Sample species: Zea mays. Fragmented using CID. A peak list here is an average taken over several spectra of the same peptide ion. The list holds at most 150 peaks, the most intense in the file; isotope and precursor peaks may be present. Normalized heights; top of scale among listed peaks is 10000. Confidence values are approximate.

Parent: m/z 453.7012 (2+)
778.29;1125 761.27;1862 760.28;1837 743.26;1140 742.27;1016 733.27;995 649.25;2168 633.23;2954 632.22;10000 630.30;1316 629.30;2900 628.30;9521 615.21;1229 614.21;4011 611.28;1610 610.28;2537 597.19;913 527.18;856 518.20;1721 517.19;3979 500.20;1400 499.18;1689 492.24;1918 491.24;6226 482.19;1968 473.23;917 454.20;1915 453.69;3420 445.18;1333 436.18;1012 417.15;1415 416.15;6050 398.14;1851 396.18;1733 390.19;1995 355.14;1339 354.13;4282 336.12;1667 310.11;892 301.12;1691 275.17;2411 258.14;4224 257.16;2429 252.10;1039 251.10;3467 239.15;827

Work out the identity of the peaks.
275.17 [y2 +QK], 390.19 [y3 +D], 491.24 [y4 +T], 628.30 [y5 +H], 396.18 [y6^2 +Y], 416.15 [b3 +DYH], 517.19 [b4 +T], 632.22 [b5 +D], 760.28 [b6 +Q], 257.16 [y2-H2O], 258.14 [y2-NH3], 473.23 [y4-H2O], 610.28 [y5-H2O], 398.14 [b3-H2O], 499.18 [b4-H2O], 614.21 [b5-H2O], 742.27 [b6-H2O], 743.26 [b6-NH3], 251.10 [a2], 445.18 [precursor-NH3^2], 453.69 [precursor^2], 301.12 [int(YH)], 336.12 [int(HTD-H2O)], 354.13 [int(HTD)], 482.19 [int(HTDQ)], 252.10 [a2 13C], 355.14 [int(HTD) 13C], 417.15 [b3 13C], 454.20 [precursor^2 13C], 492.24 [y4 13C], 518.20 [b4 13C], 611.28 [y5-H2O 13C], 615.21 [b5-H2O 13C], 629.30 [y5 13C], 630.30 [y5 13C2], 633.23 [b5 13C]

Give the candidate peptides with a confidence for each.
DYHTDQK (secure, 99%)

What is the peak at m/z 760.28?
m/z 760.28 = b6; the first 6 residues (DYHTDQ), charge 1+.

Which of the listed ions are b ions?
b3, b4, b5 and b6.